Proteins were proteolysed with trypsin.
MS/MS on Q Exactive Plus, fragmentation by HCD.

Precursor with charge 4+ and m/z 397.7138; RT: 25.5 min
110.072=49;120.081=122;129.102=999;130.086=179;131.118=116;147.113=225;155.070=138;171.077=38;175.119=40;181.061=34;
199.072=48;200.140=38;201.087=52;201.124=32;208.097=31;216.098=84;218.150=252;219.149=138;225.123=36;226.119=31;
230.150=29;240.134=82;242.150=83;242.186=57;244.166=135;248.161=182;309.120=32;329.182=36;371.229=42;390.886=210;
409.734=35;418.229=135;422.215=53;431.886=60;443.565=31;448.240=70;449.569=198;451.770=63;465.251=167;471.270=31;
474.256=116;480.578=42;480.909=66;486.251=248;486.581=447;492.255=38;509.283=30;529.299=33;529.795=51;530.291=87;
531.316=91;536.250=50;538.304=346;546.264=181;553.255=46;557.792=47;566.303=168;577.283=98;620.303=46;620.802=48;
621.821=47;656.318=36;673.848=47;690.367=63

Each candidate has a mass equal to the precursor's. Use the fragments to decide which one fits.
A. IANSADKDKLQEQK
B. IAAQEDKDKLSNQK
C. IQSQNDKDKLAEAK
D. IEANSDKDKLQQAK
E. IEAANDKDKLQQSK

Answer: C

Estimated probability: 0.99
Annotated peaks: {"129.102": "y1-H2O", "130.086": "y1-NH3", "147.113": "y1", "200.140": "y2-H2O", "201.124": "y2-NH3", "218.150": "y2", "225.123": "b2-NH3", "242.150": "b2", "329.182": "b3", "418.229": "y4", "449.569": "y12+++", "451.770": "y8++", "492.255": "y13+++", "509.283": "y9++", "531.316": "y5", "557.792": "y10-NH3++", "566.303": "y10++", "621.821": "y11-NH3++", "673.848": "y12++"}